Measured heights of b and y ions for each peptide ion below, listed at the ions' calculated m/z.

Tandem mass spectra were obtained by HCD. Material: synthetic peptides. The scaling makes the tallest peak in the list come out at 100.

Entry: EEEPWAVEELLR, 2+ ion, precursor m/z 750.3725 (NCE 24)
-----
peak_mz:556.809; intensity:100; annotation:y9++
peak_mz:1112.610; intensity:50; annotation:y9+
peak_mz:659.372; intensity:37; annotation:y5+
peak_mz:758.441; intensity:32; annotation:y6+
peak_mz:829.478; intensity:30; annotation:y7+
peak_mz:388.135; intensity:14; annotation:b3+
peak_mz:621.330; intensity:12; annotation:y10++
peak_mz:259.092; intensity:12; annotation:b2+
peak_mz:530.330; intensity:7; annotation:y4+
peak_mz:1015.557; intensity:7; annotation:y8+
peak_mz:742.304; intensity:6; annotation:b6+
peak_mz:1241.652; intensity:6; annotation:y10+
peak_mz:841.373; intensity:5; annotation:b7+
peak_mz:175.119; intensity:5; annotation:y1+
peak_mz:288.203; intensity:4; annotation:y2+
peak_mz:401.287; intensity:4; annotation:y3+
peak_mz:671.267; intensity:3; annotation:b5+
peak_mz:508.282; intensity:2; annotation:y8++
peak_mz:1212.542; intensity:1; annotation:b10+
peak_mz:970.415; intensity:1; annotation:b8+
peak_mz:485.188; intensity:1; annotation:b4+
peak_mz:1325.626; intensity:1; annotation:b11+
peak_mz:1099.458; intensity:1; annotation:b9+
peak_mz:685.851; intensity:1; annotation:y11++
-----

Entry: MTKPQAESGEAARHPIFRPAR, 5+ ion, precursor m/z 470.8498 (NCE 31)
-----
peak_mz:664.017; intensity:100; annotation:y18+++
peak_mz:522.287; intensity:30; annotation:y14+++
peak_mz:588.980; intensity:23; annotation:y16+++
peak_mz:565.301; intensity:17; annotation:y15+++
peak_mz:631.666; intensity:13; annotation:y17+++
peak_mz:493.276; intensity:10; annotation:y13+++
peak_mz:431.255; intensity:8; annotation:y11+++
peak_mz:882.966; intensity:5; annotation:y16++
peak_mz:175.119; intensity:4; annotation:y1+
peak_mz:657.339; intensity:3; annotation:b6+
peak_mz:428.761; intensity:3; annotation:y7++
peak_mz:497.291; intensity:2; annotation:y8++
peak_mz:233.095; intensity:2; annotation:b2+
peak_mz:946.996; intensity:2; annotation:y17++
peak_mz:782.926; intensity:2; annotation:y14++
peak_mz:847.448; intensity:2; annotation:y15++
peak_mz:343.209; intensity:1; annotation:y3+
peak_mz:458.243; intensity:1; annotation:b4+
peak_mz:474.269; intensity:1; annotation:y12+++
peak_mz:329.173; intensity:1; annotation:b6++
-----

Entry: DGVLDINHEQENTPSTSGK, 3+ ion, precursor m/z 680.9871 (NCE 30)
-----
peak_mz:885.419; intensity:100; annotation:y16++
peak_mz:272.124; intensity:62; annotation:b3+
peak_mz:828.877; intensity:53; annotation:y15++
peak_mz:576.299; intensity:48; annotation:y6+
peak_mz:173.056; intensity:19; annotation:b2+
peak_mz:771.363; intensity:19; annotation:y14++
peak_mz:714.821; intensity:18; annotation:y13++
peak_mz:657.800; intensity:16; annotation:y12++
peak_mz:1177.533; intensity:11; annotation:y11+
peak_mz:677.346; intensity:10; annotation:y7+
peak_mz:791.389; intensity:10; annotation:y8+
peak_mz:291.166; intensity:10; annotation:y3+
peak_mz:392.214; intensity:7; annotation:y4+
peak_mz:1048.491; intensity:7; annotation:y10+
peak_mz:204.134; intensity:6; annotation:y2+
peak_mz:920.432; intensity:6; annotation:y9+
peak_mz:147.113; intensity:6; annotation:y1+
peak_mz:288.653; intensity:6; annotation:y6++
peak_mz:385.208; intensity:5; annotation:b4+
peak_mz:479.246; intensity:4; annotation:y5+
peak_mz:934.953; intensity:4; annotation:y17++
peak_mz:500.235; intensity:3; annotation:b5+
peak_mz:1314.592; intensity:3; annotation:y12+
peak_mz:864.421; intensity:2; annotation:b8+
peak_mz:733.331; intensity:2; annotation:b13++
peak_mz:1428.635; intensity:1; annotation:y13+
peak_mz:625.786; intensity:1; annotation:b11++
-----

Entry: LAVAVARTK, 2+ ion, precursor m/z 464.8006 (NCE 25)
-----
peak_mz:372.740; intensity:100; annotation:y7++
peak_mz:645.404; intensity:96; annotation:y6+
peak_mz:185.128; intensity:64; annotation:b2+
peak_mz:744.473; intensity:53; annotation:y7+
peak_mz:574.367; intensity:47; annotation:y5+
peak_mz:475.299; intensity:38; annotation:y4+
peak_mz:284.197; intensity:32; annotation:b3+
peak_mz:408.259; intensity:29; annotation:y8++
peak_mz:355.234; intensity:21; annotation:b4+
peak_mz:815.510; intensity:13; annotation:y8+
peak_mz:323.206; intensity:6; annotation:y6++
peak_mz:404.262; intensity:5; annotation:y3+
peak_mz:454.302; intensity:5; annotation:b5+
peak_mz:147.113; intensity:4; annotation:y1+
peak_mz:681.441; intensity:3; annotation:b7+
peak_mz:248.160; intensity:3; annotation:y2+
peak_mz:287.687; intensity:3; annotation:y5++
peak_mz:341.224; intensity:2; annotation:b7++
peak_mz:782.488; intensity:2; annotation:b8+
peak_mz:525.340; intensity:1; annotation:b6+
peak_mz:391.748; intensity:1; annotation:b8++
-----

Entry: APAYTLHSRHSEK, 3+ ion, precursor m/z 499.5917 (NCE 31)
-----
peak_mz:664.839; intensity:100; annotation:y11++
peak_mz:629.320; intensity:54; annotation:y10++
peak_mz:713.365; intensity:27; annotation:y12++
peak_mz:675.831; intensity:22; annotation:b12++
peak_mz:169.097; intensity:21; annotation:b2+
peak_mz:547.789; intensity:19; annotation:y9++
peak_mz:656.347; intensity:13; annotation:y5+
peak_mz:880.438; intensity:9; annotation:y7+
peak_mz:497.265; intensity:9; annotation:y8++
peak_mz:440.723; intensity:8; annotation:y7++
peak_mz:240.134; intensity:5; annotation:b3+
peak_mz:743.379; intensity:5; annotation:y6+
peak_mz:147.113; intensity:5; annotation:y1+
-----

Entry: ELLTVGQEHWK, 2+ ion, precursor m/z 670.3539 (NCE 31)
-----
peak_mz:784.374; intensity:100; annotation:y6+
peak_mz:984.490; intensity:80; annotation:y8+
peak_mz:243.134; intensity:64; annotation:b2+
peak_mz:883.442; intensity:52; annotation:y7+
peak_mz:1097.574; intensity:26; annotation:y9+
peak_mz:470.251; intensity:23; annotation:y3+
peak_mz:333.192; intensity:17; annotation:y2+
peak_mz:549.291; intensity:14; annotation:y9++
peak_mz:147.113; intensity:14; annotation:y1+
peak_mz:492.749; intensity:13; annotation:y8++
peak_mz:356.218; intensity:9; annotation:b3+
peak_mz:599.294; intensity:8; annotation:y4+
peak_mz:727.352; intensity:8; annotation:y5+
peak_mz:442.225; intensity:7; annotation:y7++
peak_mz:457.266; intensity:6; annotation:b4+
peak_mz:1007.516; intensity:3; annotation:b9+
peak_mz:392.690; intensity:2; annotation:y6++
-----

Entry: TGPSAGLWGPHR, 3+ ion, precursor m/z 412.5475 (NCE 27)
-----
peak_mz:466.252; intensity:100; annotation:y4+
peak_mz:652.331; intensity:66; annotation:y5+
peak_mz:409.231; intensity:42; annotation:y3+
peak_mz:490.757; intensity:38; annotation:y9++
peak_mz:539.283; intensity:32; annotation:y10++
peak_mz:159.076; intensity:29; annotation:b2+
peak_mz:447.241; intensity:24; annotation:y8++
peak_mz:822.437; intensity:23; annotation:y7+
peak_mz:326.669; intensity:21; annotation:y5++
peak_mz:233.630; intensity:19; annotation:y4++
peak_mz:411.722; intensity:19; annotation:y7++
peak_mz:175.119; intensity:17; annotation:y1+
peak_mz:980.506; intensity:17; annotation:y9+
peak_mz:205.119; intensity:16; annotation:y3++
peak_mz:893.474; intensity:13; annotation:y8+
peak_mz:567.794; intensity:12; annotation:y11++
peak_mz:312.178; intensity:8; annotation:y2+
peak_mz:765.415; intensity:8; annotation:y6+
peak_mz:383.211; intensity:7; annotation:y6++
peak_mz:256.129; intensity:5; annotation:b3+
peak_mz:584.304; intensity:5; annotation:b7+
peak_mz:471.220; intensity:2; annotation:b6+
peak_mz:343.161; intensity:1; annotation:b4+
peak_mz:156.593; intensity:1; annotation:y2++
-----

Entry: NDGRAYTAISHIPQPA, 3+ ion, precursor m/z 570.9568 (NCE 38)
-----
peak_mz:187.108; intensity:100; annotation:y2+
peak_mz:1049.501; intensity:34; annotation:b10+
peak_mz:593.784; intensity:24; annotation:b11++
peak_mz:962.469; intensity:11; annotation:b9+
peak_mz:849.385; intensity:10; annotation:b8+
peak_mz:650.326; intensity:9; annotation:b12++
peak_mz:1186.560; intensity:6; annotation:b11+
peak_mz:525.254; intensity:5; annotation:b10++
peak_mz:778.348; intensity:3; annotation:b7+
peak_mz:1299.644; intensity:3; annotation:b12+
peak_mz:677.300; intensity:2; annotation:b6+
peak_mz:698.852; intensity:2; annotation:b13++
peak_mz:230.077; intensity:2; annotation:b2+
peak_mz:762.881; intensity:2; annotation:b14++
peak_mz:412.219; intensity:2; annotation:y4+
peak_mz:315.166; intensity:2; annotation:y3+
peak_mz:443.200; intensity:2; annotation:b4+
peak_mz:481.738; intensity:2; annotation:b9++
peak_mz:425.196; intensity:1; annotation:b8++
peak_mz:514.237; intensity:1; annotation:b5+
peak_mz:389.678; intensity:1; annotation:b7++
-----

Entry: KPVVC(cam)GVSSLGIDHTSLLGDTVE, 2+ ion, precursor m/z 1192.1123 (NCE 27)
-----
peak_mz:1018.528; intensity:100; annotation:b20++
peak_mz:1118.586; intensity:100; annotation:b22++
peak_mz:932.503; intensity:98; annotation:b18++
peak_mz:875.961; intensity:51; annotation:b17++
peak_mz:1069.052; intensity:51; annotation:b21++
peak_mz:325.223; intensity:33; annotation:b3+
peak_mz:424.292; intensity:31; annotation:b4+
peak_mz:961.014; intensity:25; annotation:b19++
peak_mz:740.412; intensity:25; annotation:b7+
peak_mz:819.419; intensity:23; annotation:b16++
peak_mz:1128.065; intensity:21; annotation:y22++
peak_mz:633.309; intensity:19; annotation:y6+
peak_mz:775.903; intensity:16; annotation:b15++
peak_mz:584.323; intensity:16; annotation:b5+
peak_mz:1071.532; intensity:16; annotation:y10+
peak_mz:1027.560; intensity:14; annotation:b10+
peak_mz:1197.666; intensity:14; annotation:b12+
peak_mz:827.444; intensity:12; annotation:b8+
peak_mz:226.155; intensity:11; annotation:b2+
peak_mz:1356.664; intensity:11; annotation:y13+
peak_mz:746.393; intensity:10; annotation:y7+
peak_mz:914.476; intensity:10; annotation:b9+
peak_mz:148.060; intensity:8; annotation:y1+
peak_mz:1084.582; intensity:8; annotation:b11+
-----

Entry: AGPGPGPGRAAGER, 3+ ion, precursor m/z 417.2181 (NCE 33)
-----
peak_mz:512.768; intensity:100; annotation:y11++
peak_mz:484.257; intensity:66; annotation:y10++
peak_mz:435.731; intensity:17; annotation:y9++
peak_mz:561.294; intensity:15; annotation:y12++
peak_mz:407.220; intensity:10; annotation:y8++
peak_mz:175.119; intensity:8; annotation:y1+
peak_mz:589.805; intensity:8; annotation:y13++
peak_mz:129.066; intensity:3; annotation:b2+
peak_mz:283.140; intensity:3; annotation:b4+
peak_mz:503.257; intensity:2; annotation:y5+
peak_mz:226.119; intensity:2; annotation:b3+
peak_mz:361.183; intensity:1; annotation:y3+
peak_mz:432.220; intensity:1; annotation:y4+
-----

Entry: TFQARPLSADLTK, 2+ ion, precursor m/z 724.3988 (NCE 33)
-----
peak_mz:1087.553; intensity:100; annotation:b10+
peak_mz:248.160; intensity:39; annotation:y2+
peak_mz:147.113; intensity:29; annotation:y1+
peak_mz:1200.637; intensity:25; annotation:b11+
peak_mz:361.245; intensity:16; annotation:y3+
peak_mz:1301.685; intensity:14; annotation:b12+
peak_mz:604.320; intensity:11; annotation:b5+
peak_mz:249.123; intensity:9; annotation:b2+
peak_mz:844.477; intensity:9; annotation:y8+
peak_mz:544.280; intensity:8; annotation:b10++
peak_mz:1199.674; intensity:6; annotation:y11+
peak_mz:814.457; intensity:5; annotation:b7+
peak_mz:600.822; intensity:4; annotation:b11++
peak_mz:377.182; intensity:4; annotation:b3+
peak_mz:901.489; intensity:4; annotation:b8+
peak_mz:634.341; intensity:4; annotation:y6+
peak_mz:651.346; intensity:4; annotation:b12++
peak_mz:1071.616; intensity:4; annotation:y10+
peak_mz:600.341; intensity:3; annotation:y11++
peak_mz:476.271; intensity:3; annotation:y4+
peak_mz:673.875; intensity:2; annotation:y12++
peak_mz:547.309; intensity:1; annotation:y5+
peak_mz:701.373; intensity:1; annotation:b6+
peak_mz:451.248; intensity:1; annotation:b8++
-----

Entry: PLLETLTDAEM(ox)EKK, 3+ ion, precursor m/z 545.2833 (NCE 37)
-----
peak_mz:211.144; intensity:100; annotation:b2+
peak_mz:554.318; intensity:61; annotation:b5+
peak_mz:866.392; intensity:51; annotation:y7+
peak_mz:967.440; intensity:49; annotation:y8+
peak_mz:453.271; intensity:48; annotation:b4+
peak_mz:147.113; intensity:46; annotation:y1+
peak_mz:324.228; intensity:42; annotation:b3+
peak_mz:751.365; intensity:40; annotation:y6+
peak_mz:275.208; intensity:40; annotation:y2+
peak_mz:680.328; intensity:26; annotation:y5+
peak_mz:551.286; intensity:26; annotation:y4+
peak_mz:376.186; intensity:18; annotation:y6++
peak_mz:404.250; intensity:17; annotation:y3+
peak_mz:484.224; intensity:15; annotation:y8++
peak_mz:1080.524; intensity:12; annotation:y9+
peak_mz:1181.572; intensity:11; annotation:y10+
peak_mz:883.477; intensity:10; annotation:b8+
peak_mz:540.766; intensity:7; annotation:y9++
peak_mz:433.700; intensity:7; annotation:y7++
peak_mz:1310.614; intensity:6; annotation:y11+
-----